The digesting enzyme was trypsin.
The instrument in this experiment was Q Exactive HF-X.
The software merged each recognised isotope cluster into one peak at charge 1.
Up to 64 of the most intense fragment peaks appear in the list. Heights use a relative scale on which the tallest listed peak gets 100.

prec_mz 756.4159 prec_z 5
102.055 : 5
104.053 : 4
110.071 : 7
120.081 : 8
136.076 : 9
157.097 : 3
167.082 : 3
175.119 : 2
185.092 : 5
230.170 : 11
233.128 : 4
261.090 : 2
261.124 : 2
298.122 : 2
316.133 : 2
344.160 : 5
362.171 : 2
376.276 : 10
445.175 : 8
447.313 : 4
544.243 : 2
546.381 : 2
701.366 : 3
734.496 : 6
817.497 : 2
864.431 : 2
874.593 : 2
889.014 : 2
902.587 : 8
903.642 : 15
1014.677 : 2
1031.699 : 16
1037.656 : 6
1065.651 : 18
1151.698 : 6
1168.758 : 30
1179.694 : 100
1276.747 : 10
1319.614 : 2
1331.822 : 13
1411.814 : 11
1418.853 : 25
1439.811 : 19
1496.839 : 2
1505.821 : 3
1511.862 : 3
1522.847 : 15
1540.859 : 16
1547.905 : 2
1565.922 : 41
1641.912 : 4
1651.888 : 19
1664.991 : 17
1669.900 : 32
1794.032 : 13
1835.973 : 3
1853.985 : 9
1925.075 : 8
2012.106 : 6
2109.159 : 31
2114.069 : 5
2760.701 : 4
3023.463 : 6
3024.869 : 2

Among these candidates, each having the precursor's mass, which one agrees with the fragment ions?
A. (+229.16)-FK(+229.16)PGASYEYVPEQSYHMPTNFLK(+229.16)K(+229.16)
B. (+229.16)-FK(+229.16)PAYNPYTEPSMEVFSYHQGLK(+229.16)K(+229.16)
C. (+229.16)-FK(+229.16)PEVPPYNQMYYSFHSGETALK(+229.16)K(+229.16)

B fits best. Matched fragment ions of the b and y series: 2 for A, 22 for B and 2 for C.

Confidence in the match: firm, 99%
Identified fragments: [(376.276, "y1"), (903.642, "y4"), (1031.699, "y5"), (1168.758, "y6"), (1331.822, "y7"), (1418.853, "y8"), (1565.922, "y9"), (1664.991, "y10"), (1794.032, "y11"), (1925.075, "y12"), (2012.106, "y13"), (2109.159, "y14"), (734.496, "b2"), (902.587, "b4"), (1065.651, "b5"), (1179.694, "b6"), (1276.747, "b7"), (1439.811, "b8"), (1540.859, "b9"), (1669.900, "b10"), (1853.985, "b12"), (2114.069, "b14"), (1014.677, "y5-NH3"), (1547.905, "y9-H2O"), (889.014, "y11-NH3++"), (1522.847, "b9-H2O"), (1651.888, "b10-H2O"), (1835.973, "b12-H2O"), (874.593, "a4"), (1037.656, "a5"), (1151.698, "a6"), (1411.814, "a8"), (1641.912, "a10"), (157.097, "PS-CO internal"), (167.082, "PS-H2O internal"), (185.092, "PS internal"), (233.128, "PY-CO internal"), (261.090, "ME internal"), (261.124, "PY internal"), (298.122, "PSM-H2O internal"), (316.133, "PSM internal"), (344.160, "PYT-H2O internal"), (362.171, "PYT internal"), (445.175, "EPSM internal"), (544.243, "PSMEV internal"), (102.055, "imm(E)"), (104.053, "imm(M)"), (110.071, "imm(H)"), (120.081, "imm(F)"), (136.076, "imm(Y)"), (230.170, "cleaved tag")]